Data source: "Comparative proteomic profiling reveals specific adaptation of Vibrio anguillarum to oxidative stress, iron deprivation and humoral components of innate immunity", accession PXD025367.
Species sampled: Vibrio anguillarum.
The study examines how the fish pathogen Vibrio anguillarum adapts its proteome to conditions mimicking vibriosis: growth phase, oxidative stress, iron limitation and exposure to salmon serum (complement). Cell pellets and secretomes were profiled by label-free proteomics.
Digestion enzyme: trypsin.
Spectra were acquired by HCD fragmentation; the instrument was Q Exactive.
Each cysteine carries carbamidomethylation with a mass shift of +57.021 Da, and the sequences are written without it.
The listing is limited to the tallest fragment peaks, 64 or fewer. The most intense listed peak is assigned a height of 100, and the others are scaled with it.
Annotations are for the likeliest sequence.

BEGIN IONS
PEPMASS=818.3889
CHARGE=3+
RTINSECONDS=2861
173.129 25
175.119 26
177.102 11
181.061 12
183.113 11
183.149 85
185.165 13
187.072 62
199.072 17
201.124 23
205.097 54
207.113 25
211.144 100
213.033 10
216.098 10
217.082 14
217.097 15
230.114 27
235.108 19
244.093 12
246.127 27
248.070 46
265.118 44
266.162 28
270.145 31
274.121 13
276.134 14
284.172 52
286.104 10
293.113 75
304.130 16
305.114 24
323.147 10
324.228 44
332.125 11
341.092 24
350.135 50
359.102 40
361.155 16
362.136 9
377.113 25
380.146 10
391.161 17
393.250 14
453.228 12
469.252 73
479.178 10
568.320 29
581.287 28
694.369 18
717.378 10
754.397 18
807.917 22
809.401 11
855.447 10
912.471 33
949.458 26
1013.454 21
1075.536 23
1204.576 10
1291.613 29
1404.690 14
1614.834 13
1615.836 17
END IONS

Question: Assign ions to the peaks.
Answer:
y(2): 284.17
y(4): 469.25
y(5): 568.32
y(6): 754.40
y(7): 855.45
y(8): 912.47
y(9): 1075.54
y(10): 1204.58
y(11): 1291.61
y(12): 1404.69
y(14): 1614.83
y(14)++: 807.92
b(2): 187.07
b(3): 350.14
b(4): 479.18
y(2)-H2O: 266.16
b(3)-H2O: 332.13
int. GQH: 323.15
int. LPL: 324.23
int. ESC-H2O: 359.10
int. SCL: 361.16
int. YES-H2O: 362.14
int. ESC: 377.11
int. YES: 380.15
y(14) isotope: 1615.84

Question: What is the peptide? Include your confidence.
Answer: DAYESCLPLLSEYGTWVGQHK
How sure: 99%
Probable co-eluting peptide: FGADSFGM[Oxidation]DLGAFMR, charge 2, m/z 819.36; its peaks: y(1) 175.12, b(2) 205.10, b(3) 276.13, b(4) 391.16, y(3) 453.23, y(5) 581.29, y(6) 694.37, y(7) 809.40, y(9) 1013.45